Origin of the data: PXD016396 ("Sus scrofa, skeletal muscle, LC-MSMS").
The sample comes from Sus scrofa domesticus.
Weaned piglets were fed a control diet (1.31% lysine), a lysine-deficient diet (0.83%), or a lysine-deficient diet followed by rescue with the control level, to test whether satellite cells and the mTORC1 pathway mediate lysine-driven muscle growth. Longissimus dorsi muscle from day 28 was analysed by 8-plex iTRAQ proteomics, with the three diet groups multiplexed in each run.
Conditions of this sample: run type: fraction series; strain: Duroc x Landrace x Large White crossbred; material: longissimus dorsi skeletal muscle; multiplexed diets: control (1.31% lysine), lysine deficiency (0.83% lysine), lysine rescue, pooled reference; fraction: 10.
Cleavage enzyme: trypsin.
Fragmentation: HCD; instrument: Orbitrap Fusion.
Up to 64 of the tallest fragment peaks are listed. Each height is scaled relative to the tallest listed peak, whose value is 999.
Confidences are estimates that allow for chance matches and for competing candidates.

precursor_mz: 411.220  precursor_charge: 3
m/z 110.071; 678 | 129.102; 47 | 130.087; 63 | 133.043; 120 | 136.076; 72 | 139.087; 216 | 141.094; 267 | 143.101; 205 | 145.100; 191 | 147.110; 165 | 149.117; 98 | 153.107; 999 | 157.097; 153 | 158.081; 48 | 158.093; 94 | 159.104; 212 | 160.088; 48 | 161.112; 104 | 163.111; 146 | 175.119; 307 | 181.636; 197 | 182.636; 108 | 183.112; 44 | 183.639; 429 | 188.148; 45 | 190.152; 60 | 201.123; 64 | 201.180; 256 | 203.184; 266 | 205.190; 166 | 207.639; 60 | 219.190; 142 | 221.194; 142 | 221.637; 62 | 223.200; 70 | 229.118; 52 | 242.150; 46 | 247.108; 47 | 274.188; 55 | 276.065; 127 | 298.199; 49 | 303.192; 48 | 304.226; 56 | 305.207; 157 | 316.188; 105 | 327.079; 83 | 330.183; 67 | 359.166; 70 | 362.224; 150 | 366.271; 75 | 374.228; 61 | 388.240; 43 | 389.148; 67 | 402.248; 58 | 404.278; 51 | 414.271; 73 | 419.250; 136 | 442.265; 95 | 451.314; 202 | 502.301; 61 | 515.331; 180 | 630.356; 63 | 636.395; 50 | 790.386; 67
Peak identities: y1 +R 175.119, y2 +V 274.188, y3 +Q 402.248, y4 +L 515.331, y5 +D 630.356, y6 +C(cam) 790.386, b1 +(itraq8)-H 442.265, b1^2+ 221.637, b3^2+ +C(cam)D 359.166, y1-NH3 158.093, a1 414.271, C(cam)DL internal 389.148, imm. H 110.071, imm. C(cam) 133.043
Best match: (itraq8)-HC(cam)DLQVR
Posterior probability: 95%
Could also be: none close
Elemental formula: C44[13C]7H86N17[15N]O15S | Monoisotopic mass: 1230.6446 Da | Backbone bonds with an ion: 6 of 6 | From protein: Eukaryotic translation initiation factor 3 subunit A (EIF3A, A0A0B8S089) | Protein positions: 477-483 | Organism: Sus scrofa | Measured neutral mass: 1230.638 Da | Order not fixed by the main ion series: none